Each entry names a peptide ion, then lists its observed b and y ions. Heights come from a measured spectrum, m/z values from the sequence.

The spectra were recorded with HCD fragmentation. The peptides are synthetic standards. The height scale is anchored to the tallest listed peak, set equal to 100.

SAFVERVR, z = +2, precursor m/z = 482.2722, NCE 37
159.076 37 b2
175.119 100 y1
274.187 11 y2
280.169 4 y4²⁺
306.145 31 b3
329.703 7 y5²⁺
395.216 4 b7²⁺
403.238 40 y6²⁺
405.213 6 b4
430.288 9 y3
438.756 18 y7²⁺
559.331 18 y4
658.399 21 y5
690.357 29 b6
789.425 29 b7
805.468 21 y6

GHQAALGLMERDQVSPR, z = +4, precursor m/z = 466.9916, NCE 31
175.119 4 y1
195.088 5 b2
272.172 4 y2
323.146 8 b3
359.204 8 y3
394.183 13 b4
429.233 7 y7²⁺
458.272 5 y4
465.220 30 b5
493.754 29 y8²⁺
559.275 100 y9²⁺
564.283 3 b16³⁺
578.305 5 b6
586.331 6 y5
615.817 18 y10²⁺
635.326 22 b7
644.327 79 y11²⁺
700.869 9 y12²⁺
701.358 9 y6
748.410 4 b8

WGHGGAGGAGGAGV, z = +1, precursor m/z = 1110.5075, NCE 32
360.188 13 y5
381.167 46 b3
438.188 28 b4
495.210 33 b5
545.268 10 y8
566.247 63 b6
616.305 10 y9
623.268 34 b7
673.326 15 y10
680.290 39 b8
730.348 32 y11
751.327 59 b9
808.349 22 b10
865.370 35 b11
867.407 100 y12
924.428 24 y13
936.407 45 b12
993.429 26 b13

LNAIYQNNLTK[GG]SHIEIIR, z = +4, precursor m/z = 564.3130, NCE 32
175.119 17 y1
228.134 57 b2
288.203 11 y2
299.171 67 b3
390.740 4 y6²⁺
401.287 10 y3
412.255 10 b4
434.256 9 y7²⁺
530.330 34 y4
555.325 37 y8²⁺
575.319 4 b5
605.849 100 y9²⁺
614.999 19 y14³⁺
643.414 26 y5
662.391 39 y10²⁺
703.377 5 b6
719.412 29 y11²⁺
776.434 63 y12²⁺
780.473 28 y6
840.463 13 y13²⁺
867.505 54 y7
921.995 38 y14²⁺
927.479 5 b15²⁺
1109.643 15 y8
1210.690 17 y9

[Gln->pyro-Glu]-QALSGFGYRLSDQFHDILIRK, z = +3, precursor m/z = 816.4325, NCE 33
147.113 25 y1
183.076 5 b2
296.160 38 b3
303.214 12 y2
383.193 20 b4
416.298 13 y3
440.214 13 b5
447.780 47 y7²⁺
482.238 3 b9²⁺
521.314 10 y8²⁺
529.382 29 y4
585.343 8 y9²⁺
587.282 6 b6
642.466 69 y5
642.857 4 y10²⁺
644.304 6 b7
757.493 100 y6
845.902 6 b15²⁺
894.552 45 y7
902.497 4 y14²⁺
903.416 24 b16²⁺
931.008 30 y15²⁺
963.468 11 b9
1004.542 13 y16²⁺
1033.052 27 y17²⁺
1041.620 18 y8
1076.552 38 b10
1163.584 4 b11
1169.679 11 y9
1278.611 56 b12
1284.706 4 y10
1406.670 25 b13
1553.738 18 b14

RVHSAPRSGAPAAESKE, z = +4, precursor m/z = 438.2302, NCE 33
148.060 3 y1
197.121 4 b3²⁺
240.638 3 b4²⁺
256.177 2 b2
276.155 7 y2
340.521 4 b10³⁺
363.187 11 y3
366.182 3 y7²⁺
393.236 3 b3
474.760 6 b9²⁺
492.230 5 y4
510.278 100 b10²⁺
551.305 1 b5
558.805 1 b11²⁺
563.267 10 y5
594.323 22 b12²⁺
600.304 3 y12²⁺
629.842 8 b13²⁺
634.304 5 y6
694.363 3 b14²⁺

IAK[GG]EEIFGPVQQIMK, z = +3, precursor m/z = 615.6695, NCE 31
147.113 19 y1
185.128 12 b2
278.153 18 y2
343.179 2 b5²⁺
391.237 6 y3
399.721 2 b6²⁺
422.241 89 y7²⁺
427.266 12 b3
450.752 36 y8²⁺
501.766 2 b8²⁺
519.296 15 y4
524.286 19 y9²⁺
556.309 5 b4
647.354 40 y5
685.352 38 b5
727.886 2 b12²⁺
746.423 25 y6
798.436 51 b6
830.940 9 y13²⁺
843.476 81 y7
866.459 7 y14²⁺
900.497 100 y8
945.504 14 b7
1002.525 13 b8
1047.566 36 y9
1160.650 4 y10

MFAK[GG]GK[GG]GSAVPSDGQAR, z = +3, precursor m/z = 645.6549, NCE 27
279.116 10 b2
350.153 4 b3
365.678 43 y7²⁺
415.212 3 y8²⁺
431.236 6 y4
518.256 1 b8²⁺
546.263 4 y5
553.774 5 b9²⁺
592.291 4 b4
603.308 11 b10²⁺
633.295 9 y6
672.337 3 y13²⁺
730.348 100 y7
793.406 3 y14²⁺
828.924 8 y15²⁺
829.416 11 y8
891.451 3 b6
900.453 2 y9
902.458 2 y16²⁺
1035.504 1 b8
1044.507 2 y11
1106.541 4 b9
1205.609 11 b10